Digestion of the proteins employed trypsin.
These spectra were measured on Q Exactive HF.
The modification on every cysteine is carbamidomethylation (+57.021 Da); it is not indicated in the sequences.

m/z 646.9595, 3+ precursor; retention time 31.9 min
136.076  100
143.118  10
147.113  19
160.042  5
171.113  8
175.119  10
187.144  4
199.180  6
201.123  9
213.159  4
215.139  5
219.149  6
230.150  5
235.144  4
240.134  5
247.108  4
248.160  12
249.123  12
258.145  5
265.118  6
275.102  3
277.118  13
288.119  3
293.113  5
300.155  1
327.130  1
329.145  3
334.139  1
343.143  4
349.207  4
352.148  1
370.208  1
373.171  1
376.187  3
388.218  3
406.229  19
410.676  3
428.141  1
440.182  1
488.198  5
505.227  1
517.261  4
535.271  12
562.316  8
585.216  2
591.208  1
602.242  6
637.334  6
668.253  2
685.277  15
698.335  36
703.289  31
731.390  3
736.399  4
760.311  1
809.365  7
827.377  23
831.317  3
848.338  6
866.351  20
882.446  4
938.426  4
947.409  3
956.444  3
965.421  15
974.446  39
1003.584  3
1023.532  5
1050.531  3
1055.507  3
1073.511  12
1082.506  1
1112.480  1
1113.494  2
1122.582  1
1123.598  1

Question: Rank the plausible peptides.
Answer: KEDDNTYVFEYEGTTK, probability 99%

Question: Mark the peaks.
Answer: {"136.08": "immonium Y", "974.45": "y8", "698.34": "y6", "703.29": "b6", "827.38": "y7", "866.35": "b7", "406.23": "y4", "147.11": "y1", "685.28": "b6-H2O", "965.42": "b8", "277.12": "int. FE", "249.12": "int. FE-CO", "1073.51": "y9", "535.27": "y5", "248.16": "y2", "809.37": "y7-H2O", "265.12": "int. TY", "602.24": "b5", "848.34": "b7-H2O", "258.15": "b2", "240.13": "b2-H2O", "230.15": "a2", "488.20": "b4", "293.11": "b5-NH3++", "247.11": "int. TY-H2O", "343.14": "b6-H2O++", "517.26": "y5-H2O", "349.21": "y3", "288.12": "int. EGT", "388.22": "y4-H2O", "376.19": "int. VFE", "1055.51": "y9-H2O", "947.41": "b8-H2O", "585.22": "b5-NH3", "373.17": "b3", "1112.48": "b9", "352.15": "b6++", "440.18": "int. FEY"}

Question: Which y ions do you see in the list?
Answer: y1, y2, y3, y4, y5, y6, y7, y8 and y9.

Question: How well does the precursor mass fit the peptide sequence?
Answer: Against the calculated m/z of 646.9583, the error is +1.9 ppm.

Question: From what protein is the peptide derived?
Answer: Lipocalin/cytosolic fatty-acid binding domain-containing protein (A0A452DPA8), residues 88 to 103.

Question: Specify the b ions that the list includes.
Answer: b2, b3, b4, b5, b6, b7, b8 and b9.